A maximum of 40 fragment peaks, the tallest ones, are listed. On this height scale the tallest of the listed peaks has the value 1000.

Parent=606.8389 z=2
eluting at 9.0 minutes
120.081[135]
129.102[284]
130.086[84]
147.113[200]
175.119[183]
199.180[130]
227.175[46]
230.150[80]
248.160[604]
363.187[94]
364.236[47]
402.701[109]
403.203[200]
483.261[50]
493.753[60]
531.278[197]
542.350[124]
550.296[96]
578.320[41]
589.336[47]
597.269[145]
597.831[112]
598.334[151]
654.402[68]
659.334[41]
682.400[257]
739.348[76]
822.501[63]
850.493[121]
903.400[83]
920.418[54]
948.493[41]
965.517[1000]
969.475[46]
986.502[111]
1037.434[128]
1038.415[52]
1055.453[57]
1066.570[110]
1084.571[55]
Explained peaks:
mz,ion
147.11,y1 +K
248.16,y2 +T
363.19,y3 +D
531.28,y5 +PA
659.33,y6 +Q
986.50,y9 +GRN
493.75,y9++
550.30,y10++ +L
227.18,b2 +LL
682.40,b6
850.49,b8 +PA
965.52,b9 +D
483.26,b9++
1066.57,b10 +T
129.10,y1-H2O
130.09,y1-NH3
230.15,y2-H2O
969.48,y9-NH3
948.49,b9-NH3
199.18,a2
654.40,a6
597.83,precursor-H2O++
598.33,precursor-H2O++ 13C
Match: LLGRNQPADTK (very strong, 99%)
Modifications: none
Chemical formula: C51H89N17O17
Calculated monoisotopic mass: 1211.6622 Da
Explained intensity: 71%
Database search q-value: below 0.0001
Source protein: N-acetyl-gamma-glutamyl-phosphate reductase (argC, B2UKZ6)
Precursor neutral mass: 1211.663 Da

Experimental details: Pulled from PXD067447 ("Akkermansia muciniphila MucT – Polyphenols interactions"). The sample material stems from Akkermansia muciniphila ATCC BAA-835. Recorded for this sample: strain: MucT (ATCC BAA-835); material: cells; medium: basal medium; treatment: vehicle control; time: 12 h. For digestion, trypsin was used. Fragmentation: HCD; instrument: Orbitrap Exploris 480.